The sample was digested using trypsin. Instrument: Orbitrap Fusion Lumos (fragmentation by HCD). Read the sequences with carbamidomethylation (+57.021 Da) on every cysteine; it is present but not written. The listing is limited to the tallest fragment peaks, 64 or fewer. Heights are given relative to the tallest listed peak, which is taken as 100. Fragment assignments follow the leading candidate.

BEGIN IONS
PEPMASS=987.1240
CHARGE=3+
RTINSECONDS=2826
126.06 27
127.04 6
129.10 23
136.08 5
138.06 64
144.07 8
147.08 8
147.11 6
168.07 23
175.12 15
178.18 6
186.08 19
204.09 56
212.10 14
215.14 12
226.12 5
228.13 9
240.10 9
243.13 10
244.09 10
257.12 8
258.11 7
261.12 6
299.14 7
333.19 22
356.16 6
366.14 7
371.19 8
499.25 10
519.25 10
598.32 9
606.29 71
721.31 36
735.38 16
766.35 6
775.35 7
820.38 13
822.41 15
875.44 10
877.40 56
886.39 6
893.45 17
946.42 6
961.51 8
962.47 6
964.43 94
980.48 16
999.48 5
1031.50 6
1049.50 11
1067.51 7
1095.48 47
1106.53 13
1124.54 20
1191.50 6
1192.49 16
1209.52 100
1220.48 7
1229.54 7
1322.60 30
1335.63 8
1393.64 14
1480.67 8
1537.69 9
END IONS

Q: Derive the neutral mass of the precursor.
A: The value is 2958.350 Da, the product of (m/z − 1.00728) and 3.

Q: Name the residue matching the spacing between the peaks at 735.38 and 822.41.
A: That is a gap of 87.03, so it matches serine (S) (residue mass 87.03).

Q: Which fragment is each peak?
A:
175.12,y1 +R
333.19,y3 +GT
519.25,y5 +GE
606.29,y6 +S
721.31,y7 +D
820.38,y8 +V
877.40,y9 +G
964.43,y10 +S
1095.48,y11 +M
1209.52,y12 +N
1322.60,y13 +I
1393.64,y14 +A
1480.67,y15 +S
1537.69,y16 +G
243.13,b2 +LE
371.19,b3 +Q
499.25,b4 +Q
598.32,b5 +V
735.38,b6 +H
822.41,b7 +S
893.45,b8 +A
980.48,b9 +S
1067.51,b10 +S
1124.54,b11 +G
1335.63,b13 +PN
946.42,y10-H2O
1191.50,y12-H2O
1192.49,y12-NH3
875.44,b8-H2O
962.47,b9-H2O
1049.50,b10-H2O
1106.53,b11-H2O
775.35,b16-NH3^2
215.14,a2
212.10,int PN
228.13,int QV
240.10,int EQ-H2O
244.09,int GEG
257.12,int QQ
258.11,int EQ
299.14,int PNS
356.16,int SGPN

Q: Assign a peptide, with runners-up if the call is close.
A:
1. LEQQVHSASSGPNSGSAINMSGVDSGEGTR [confident]

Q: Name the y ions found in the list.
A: y1, y3, y5, y6, y7, y8, y9, y10, y11, y12, y13, y14, y15 and y16.

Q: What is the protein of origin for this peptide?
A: Golgin subfamily A member 5 (Golga5, Q9QYE6, Mus musculus), residues 620 to 649.

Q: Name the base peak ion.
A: The signal at m/z 1209.52 corresponds to y12, namely the last 12 residues (NMSGVDSGEGTR), charge 1+.

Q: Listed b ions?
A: b2, b3, b4, b5, b6, b7, b8, b9, b10, b11 and b13.